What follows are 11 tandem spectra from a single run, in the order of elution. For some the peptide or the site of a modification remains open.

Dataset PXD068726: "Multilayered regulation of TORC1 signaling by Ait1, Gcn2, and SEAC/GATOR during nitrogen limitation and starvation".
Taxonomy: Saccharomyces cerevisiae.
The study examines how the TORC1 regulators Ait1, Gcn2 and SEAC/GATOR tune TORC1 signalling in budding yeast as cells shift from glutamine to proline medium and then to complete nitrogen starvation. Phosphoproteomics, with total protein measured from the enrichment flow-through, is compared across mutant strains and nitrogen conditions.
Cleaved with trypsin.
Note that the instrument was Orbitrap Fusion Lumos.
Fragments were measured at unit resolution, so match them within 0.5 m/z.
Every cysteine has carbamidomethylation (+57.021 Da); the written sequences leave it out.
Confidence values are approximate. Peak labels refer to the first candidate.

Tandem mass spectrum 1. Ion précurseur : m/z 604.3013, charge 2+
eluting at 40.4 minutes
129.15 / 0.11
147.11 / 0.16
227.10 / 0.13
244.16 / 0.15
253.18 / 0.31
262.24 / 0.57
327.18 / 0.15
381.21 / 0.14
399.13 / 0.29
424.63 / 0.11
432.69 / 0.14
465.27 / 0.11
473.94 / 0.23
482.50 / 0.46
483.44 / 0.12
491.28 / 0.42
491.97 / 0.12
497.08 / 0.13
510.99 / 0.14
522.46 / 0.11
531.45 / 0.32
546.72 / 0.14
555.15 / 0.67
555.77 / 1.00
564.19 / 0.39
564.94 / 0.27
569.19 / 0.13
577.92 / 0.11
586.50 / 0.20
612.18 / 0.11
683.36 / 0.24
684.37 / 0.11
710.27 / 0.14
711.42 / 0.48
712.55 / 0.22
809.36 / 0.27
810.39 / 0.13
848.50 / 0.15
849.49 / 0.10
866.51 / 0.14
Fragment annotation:
y1 +K 147.11
y2 +D 262.24
y3 +H 399.13
y5 +AV 569.19
b2 +SR 244.16
b6 710.27
b7 +V 809.36
b9++ +HD 531.45
y1-H2O 129.15
y3-H2O 381.21
y8-H3PO4 866.51
b2-NH3 227.10
b3-H3PO4 327.18
b7-H3PO4 711.42
b8-H3PO4 848.50
b8++ or y8-H2O++ 473.94
b9-H3PO4++ or y8++ 482.50
precursor-H3PO4++ 555.77
b7-H3PO4 iso1 712.55
b7 iso1 810.39
b8-H3PO4 iso1 849.49
Proposed peptides:
1. SRT(ph)LTAVHDK (prob. 75%)
2. SRTLT(ph)AVHDK (prob. 15%)
3. S(ph)RTLTAVHDK (prob. 5%)

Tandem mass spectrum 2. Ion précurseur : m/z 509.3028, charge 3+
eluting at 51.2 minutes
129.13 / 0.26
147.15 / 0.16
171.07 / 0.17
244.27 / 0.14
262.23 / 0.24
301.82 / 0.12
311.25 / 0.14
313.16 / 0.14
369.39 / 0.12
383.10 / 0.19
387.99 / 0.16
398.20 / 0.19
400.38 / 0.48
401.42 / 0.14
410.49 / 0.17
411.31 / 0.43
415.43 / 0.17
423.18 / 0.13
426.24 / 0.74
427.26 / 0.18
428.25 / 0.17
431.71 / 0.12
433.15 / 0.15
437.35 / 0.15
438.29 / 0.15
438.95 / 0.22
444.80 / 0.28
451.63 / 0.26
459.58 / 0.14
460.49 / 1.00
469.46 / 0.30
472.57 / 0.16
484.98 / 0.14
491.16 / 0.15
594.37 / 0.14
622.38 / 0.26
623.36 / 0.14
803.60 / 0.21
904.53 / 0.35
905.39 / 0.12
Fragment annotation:
y3 +PQR 400.38
y7 803.60
y8 +T 904.53
b3 +RGV 313.16
b4 +L 426.24
b5++ +P 262.23
b6 +V 622.38
a1 129.13
y3 iso1 401.42
b4 iso1 427.26
b6 iso1 623.36
y8 iso1 905.39
Proposed peptides:
1. RGVLPVTTSSKPQR (prob. 90%)
PTMs: none
Calculated mass: 1524.8736 Da
Intensity explained: 36%
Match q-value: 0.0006
Organism: Saccharomyces cerevisiae
Stretches of unproven order: R1-V3, T8-K11, P12-R14

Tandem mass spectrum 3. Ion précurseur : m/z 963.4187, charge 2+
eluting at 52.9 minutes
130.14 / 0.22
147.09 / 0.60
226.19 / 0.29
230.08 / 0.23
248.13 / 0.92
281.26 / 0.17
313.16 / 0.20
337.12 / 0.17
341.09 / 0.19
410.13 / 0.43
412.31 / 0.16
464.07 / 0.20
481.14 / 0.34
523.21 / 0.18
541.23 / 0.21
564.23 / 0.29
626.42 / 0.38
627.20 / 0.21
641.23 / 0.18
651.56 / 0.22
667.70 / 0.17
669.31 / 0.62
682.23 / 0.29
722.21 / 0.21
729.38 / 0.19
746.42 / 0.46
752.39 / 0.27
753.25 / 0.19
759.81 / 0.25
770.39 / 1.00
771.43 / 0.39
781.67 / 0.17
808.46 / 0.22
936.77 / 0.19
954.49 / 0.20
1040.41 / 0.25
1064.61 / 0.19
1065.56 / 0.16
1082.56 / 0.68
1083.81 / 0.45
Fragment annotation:
y1 +Q 147.09
y2 +T 248.13
b2 +KP 226.19
b6 669.31
b7 +T 770.39
b10 +PSQ 1082.56
y1-NH3 130.14
y2-H2O 230.08
y7-H3PO4 746.42
b3-H2O 337.12
b5-NH3 523.21
b7-H2O 752.39
b10-H2O 1064.61
b7 iso1 771.43
b10-H2O iso1 1065.56
Proposed peptides:
1. KPENAETPSQTS(ph)QEATQ (prob. 80%)
2. KPENAETPSQT(ph)SQEATQ (prob. 15%)
Organism: Saccharomyces cerevisiae

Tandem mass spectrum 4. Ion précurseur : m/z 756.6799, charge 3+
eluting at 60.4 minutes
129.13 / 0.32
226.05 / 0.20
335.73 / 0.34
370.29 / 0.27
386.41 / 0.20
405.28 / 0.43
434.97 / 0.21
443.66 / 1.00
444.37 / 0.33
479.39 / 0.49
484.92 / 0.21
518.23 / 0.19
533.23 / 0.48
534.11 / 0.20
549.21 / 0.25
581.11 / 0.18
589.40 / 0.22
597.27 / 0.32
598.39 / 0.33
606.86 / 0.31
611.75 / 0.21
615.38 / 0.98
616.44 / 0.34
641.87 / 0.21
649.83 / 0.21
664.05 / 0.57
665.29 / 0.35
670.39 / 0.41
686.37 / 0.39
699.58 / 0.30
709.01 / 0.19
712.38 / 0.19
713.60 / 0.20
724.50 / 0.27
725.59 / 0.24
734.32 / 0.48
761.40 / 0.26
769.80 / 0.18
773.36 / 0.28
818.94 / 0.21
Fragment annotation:
y4 405.28
y5 +L 518.23
y6 +P 615.38
y7 +A 686.37
y8 +S 773.36
b3 +RNV 370.29
b4 +Y 533.23
b5 +H 670.39
b5++ 335.73
b6++ +T 386.41
b7++ +D 443.66
b8++ +A 479.39
b10++ +AS(ph) 598.39
y12-H2O++ 611.75
b10-H3PO4++ 549.21
b11-H3PO4++ 606.86
b12-H3PO4++ 664.05
b13-H3PO4++ 699.58
a1 or y1-H2O 129.13
b10-H2O++ or b17-H3PO4+++ 589.40
b4 iso1 534.11
y6 iso1 616.44
Proposed peptides:
1. RNVYHTDAAS(ph)DNASAPLGSNK (prob. 70%)
2. RNVYHT(ph)DAASDNASAPLGSNK (prob. 25%)
Organism: Saccharomyces cerevisiae

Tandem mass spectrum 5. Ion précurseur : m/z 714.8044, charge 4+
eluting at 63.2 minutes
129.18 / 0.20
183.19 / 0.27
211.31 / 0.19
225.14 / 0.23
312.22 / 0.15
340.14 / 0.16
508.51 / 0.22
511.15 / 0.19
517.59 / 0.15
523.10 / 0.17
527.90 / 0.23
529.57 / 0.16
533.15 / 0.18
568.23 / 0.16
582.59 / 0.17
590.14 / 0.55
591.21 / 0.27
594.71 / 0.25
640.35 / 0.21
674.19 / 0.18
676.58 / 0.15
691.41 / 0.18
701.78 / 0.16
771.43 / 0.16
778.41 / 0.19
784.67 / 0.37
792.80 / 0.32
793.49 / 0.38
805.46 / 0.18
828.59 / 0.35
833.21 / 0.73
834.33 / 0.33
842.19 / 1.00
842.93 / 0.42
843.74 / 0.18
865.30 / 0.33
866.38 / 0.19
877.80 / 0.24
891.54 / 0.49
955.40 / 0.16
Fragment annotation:
y6 590.14
y7 +T 691.41
y8 +S 778.41
y9 +S 865.30
b2 +HS 225.14
b3 +D 340.14
b15++ 891.54
y1-H2O 129.18
b14-H3PO4++ 792.80
a3 312.22
b15+++ or b16-H3PO4+++ 594.71
b14++ or b15-H3PO4++ 842.19
y6 iso1 591.21
y9 iso1 866.38
Proposed peptides:
1. HSDS(ph)YSDNETNHTNVPISSTGGTNNK (prob. 30%)
2. HSDSY(ph)SDNETNHTNVPISSTGGTNNK (prob. 25%)
3. HSDSYS(ph)DNETNHTNVPISSTGGTNNK (prob. 25%)
4. HSDSYSDNET(ph)NHTNVPISSTGGTNNK (prob. 10%)
5. something else (prob. 10%)

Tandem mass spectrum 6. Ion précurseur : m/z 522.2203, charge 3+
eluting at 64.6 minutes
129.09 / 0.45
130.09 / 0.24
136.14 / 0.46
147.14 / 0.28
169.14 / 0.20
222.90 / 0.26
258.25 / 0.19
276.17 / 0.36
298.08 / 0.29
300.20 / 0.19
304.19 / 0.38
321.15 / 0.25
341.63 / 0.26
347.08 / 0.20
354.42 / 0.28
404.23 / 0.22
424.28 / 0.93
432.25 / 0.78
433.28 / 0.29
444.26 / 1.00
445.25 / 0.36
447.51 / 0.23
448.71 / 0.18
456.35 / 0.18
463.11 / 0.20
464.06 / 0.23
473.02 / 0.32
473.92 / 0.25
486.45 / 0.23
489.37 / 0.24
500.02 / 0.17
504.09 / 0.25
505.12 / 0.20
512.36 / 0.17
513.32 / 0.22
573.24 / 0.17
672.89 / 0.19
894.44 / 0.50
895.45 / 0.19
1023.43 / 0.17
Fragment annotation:
y1 +K 147.14
y2 +E 276.17
y3 +A 347.08
y4 +P 444.26
y4++ 222.90
y5 +E 573.24
b2 +RF 304.19
b3 +Q 432.25
b4++ +Y 298.08
y2-H2O 258.25
b7-H3PO4 894.44
b8-H3PO4 1023.43
b8-H3PO4++ 512.36
a3 404.23
a1 or y1-H2O 129.09
Y immonium 136.14
b3 iso1 433.28
y4 iso1 445.25
b7-H3PO4 iso1 895.45
Proposed peptides:
1. RFQYS(ph)DDEPAEK (prob. 99%)
PTMs: phosphorylation on S5
Calculated mass: 1563.6243 Da
Intensity explained: 55%
Organism: Saccharomyces cerevisiae
Stretches of unproven order: R1-F2, S5-D7

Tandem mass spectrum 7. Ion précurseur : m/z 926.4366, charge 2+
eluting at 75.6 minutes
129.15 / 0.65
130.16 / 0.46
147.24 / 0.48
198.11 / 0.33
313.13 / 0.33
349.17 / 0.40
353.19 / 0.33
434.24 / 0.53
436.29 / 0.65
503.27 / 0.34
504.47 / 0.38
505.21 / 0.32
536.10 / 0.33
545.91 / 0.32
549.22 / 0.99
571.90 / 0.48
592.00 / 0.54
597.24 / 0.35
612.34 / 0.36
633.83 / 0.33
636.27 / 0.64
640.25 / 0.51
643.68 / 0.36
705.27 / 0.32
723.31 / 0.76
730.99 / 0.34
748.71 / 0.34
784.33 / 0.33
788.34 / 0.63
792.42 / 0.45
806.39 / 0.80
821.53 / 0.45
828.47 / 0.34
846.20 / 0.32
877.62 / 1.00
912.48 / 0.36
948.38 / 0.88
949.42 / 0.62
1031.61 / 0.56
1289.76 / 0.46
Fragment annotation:
y3 +SDK 349.17
y4 +S 436.29
y5 +I 549.22
y6 +S 636.27
y7 +S 723.31
y9 +PQ 948.38
y1-H2O 129.15
y16-H3PO4++ 792.42
b8-H3PO4 705.27
b9-H3PO4 806.39
precursor-H3PO4++ 877.62
y9 iso1 949.42
Proposed peptides:
1. IGGT(ph)HSGLTPQSSISSDK (prob. 65%)
2. IGGTHS(ph)GLTPQSSISSDK (prob. 25%)
3. IGGTHSGLT(ph)PQSSISSDK (prob. 5%)
Organism: Saccharomyces cerevisiae

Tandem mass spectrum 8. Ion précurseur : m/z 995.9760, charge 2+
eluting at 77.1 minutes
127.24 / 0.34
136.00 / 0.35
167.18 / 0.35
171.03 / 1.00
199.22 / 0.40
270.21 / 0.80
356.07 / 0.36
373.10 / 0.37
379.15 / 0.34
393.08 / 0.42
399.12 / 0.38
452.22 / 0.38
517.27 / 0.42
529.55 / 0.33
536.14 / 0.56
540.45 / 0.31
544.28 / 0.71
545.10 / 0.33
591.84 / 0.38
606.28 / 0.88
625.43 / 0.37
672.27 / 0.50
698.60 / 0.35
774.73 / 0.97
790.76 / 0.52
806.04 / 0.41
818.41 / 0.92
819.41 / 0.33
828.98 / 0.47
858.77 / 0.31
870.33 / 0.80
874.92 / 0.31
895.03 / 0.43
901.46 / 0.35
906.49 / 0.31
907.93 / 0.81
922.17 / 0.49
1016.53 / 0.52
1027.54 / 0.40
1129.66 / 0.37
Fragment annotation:
y5 606.28
y7 +PD 818.41
b2 +VV 199.22
b3 +A 270.21
b4 +E 399.12
y8-H3PO4 901.46
y9-H3PO4 1016.53
y10-H3PO4 1129.66
a2 171.03
Y immonium 136.00
y7 iso1 819.41
Proposed peptides:
1. VVAETTYIDT(ph)PDTETKK (prob. 98%)
PTMs: phosphorylation on T10
Calculated mass: 1989.9184 Da
Intensity explained: 33%
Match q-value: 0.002
Organism: Saccharomyces cerevisiae
Stretches of unproven order: T5-T10, P11-D12, T13-K17

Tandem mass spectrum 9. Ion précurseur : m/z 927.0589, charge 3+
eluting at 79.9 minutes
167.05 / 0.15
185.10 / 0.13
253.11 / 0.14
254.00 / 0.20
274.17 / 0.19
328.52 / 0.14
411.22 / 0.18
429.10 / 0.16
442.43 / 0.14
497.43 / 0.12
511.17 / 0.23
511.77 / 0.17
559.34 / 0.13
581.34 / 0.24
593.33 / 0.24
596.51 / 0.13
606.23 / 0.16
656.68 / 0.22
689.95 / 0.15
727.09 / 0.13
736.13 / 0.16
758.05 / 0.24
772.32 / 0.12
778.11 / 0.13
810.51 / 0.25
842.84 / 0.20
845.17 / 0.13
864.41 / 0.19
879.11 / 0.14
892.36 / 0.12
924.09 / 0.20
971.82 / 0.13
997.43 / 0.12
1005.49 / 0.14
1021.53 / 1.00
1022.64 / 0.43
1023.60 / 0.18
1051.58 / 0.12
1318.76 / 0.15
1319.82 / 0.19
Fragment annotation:
y2 +VR 274.17
y5 +AVH 581.34
y7 +ND 810.51
y9 +PN 1021.53
y12 +PSI 1318.76
y16++ 879.11
b2 +HD 253.11
y14-H2O++ 778.11
y3 or b4 411.22
y9 iso1 1022.64
Proposed peptides:
1. HDASSS(ph)PSSSPSSS(ph)PSIPNNDAVHVR (prob. 15%)
2. HDASSSPSSS(ph)PSSS(ph)PSIPNNDAVHVR (prob. 5%)
3. HDASS(ph)SPSSSPSSS(ph)PSIPNNDAVHVR (prob. 5%)
4. HDAS(ph)SSPSSSPSSS(ph)PSIPNNDAVHVR (prob. 5%)
5. something else (prob. 70%)

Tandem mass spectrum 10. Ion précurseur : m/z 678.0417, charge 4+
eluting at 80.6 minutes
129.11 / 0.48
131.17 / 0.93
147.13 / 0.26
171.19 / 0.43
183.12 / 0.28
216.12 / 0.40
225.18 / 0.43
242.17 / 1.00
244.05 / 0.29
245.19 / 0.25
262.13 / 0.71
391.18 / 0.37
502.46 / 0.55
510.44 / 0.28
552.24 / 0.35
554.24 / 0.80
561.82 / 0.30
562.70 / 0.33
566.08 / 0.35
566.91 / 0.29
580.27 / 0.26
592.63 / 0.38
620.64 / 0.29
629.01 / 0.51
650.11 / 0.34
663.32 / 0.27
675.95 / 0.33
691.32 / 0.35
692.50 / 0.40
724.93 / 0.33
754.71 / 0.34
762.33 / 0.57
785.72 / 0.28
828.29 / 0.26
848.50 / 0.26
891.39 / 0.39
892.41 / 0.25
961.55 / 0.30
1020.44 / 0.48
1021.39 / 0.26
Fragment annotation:
y1 +K 147.13
y2 +D 262.13
y3 +E 391.18
y4 +Y 554.24
y5 +H 691.32
y6 +A 762.33
y7 +E 891.39
y8 +E 1020.44
y12++ 754.71
b2 +LQ 242.17
y1-H2O 129.11
y2-H2O 244.05
y7 iso1 892.41
y8 iso1 1021.39
Proposed peptides:
1. LQVVSHET(ph)DINEDEEEAHYEDK (prob. 45%)
2. LQVVS(ph)HETDINEDEEEAHYEDK (prob. 45%)
Organism: Saccharomyces cerevisiae

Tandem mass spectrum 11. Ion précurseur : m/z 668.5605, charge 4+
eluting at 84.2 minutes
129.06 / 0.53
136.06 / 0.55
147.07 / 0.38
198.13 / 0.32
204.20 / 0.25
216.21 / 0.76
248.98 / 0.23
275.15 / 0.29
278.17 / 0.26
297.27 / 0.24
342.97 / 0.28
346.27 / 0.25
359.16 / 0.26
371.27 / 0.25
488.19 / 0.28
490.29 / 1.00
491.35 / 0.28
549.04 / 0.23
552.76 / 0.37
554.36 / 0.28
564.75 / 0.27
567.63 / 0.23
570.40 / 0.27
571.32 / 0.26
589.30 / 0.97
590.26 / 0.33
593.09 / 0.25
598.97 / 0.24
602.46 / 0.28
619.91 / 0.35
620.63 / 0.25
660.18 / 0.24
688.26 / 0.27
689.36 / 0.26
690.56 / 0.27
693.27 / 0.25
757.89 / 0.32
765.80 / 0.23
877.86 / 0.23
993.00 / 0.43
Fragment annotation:
y1 +K 147.07
y2 +G 204.20
y3 +A 275.15
y4 +A 346.27
y6 +GS 490.29
y7 +V 589.30
y8 +V 688.26
b2 +SK 216.21
b5 +SNA 488.19
b15++ 877.86
y1-H2O 129.06
b2-H2O 198.13
y6 iso1 491.35
y7 iso1 590.26
Proposed peptides:
1. SKSNANAS(ph)WKDDELQNDVVGSAAGK (prob. 90%)
PTMs: phosphorylation on S8
Calculated mass: 2670.1923 Da
Intensity explained: 46%
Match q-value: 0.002
Organism: Saccharomyces cerevisiae
Stretches of unproven order: S1-K2, S3-A5, N6-Q15, N16-D17, G20-S21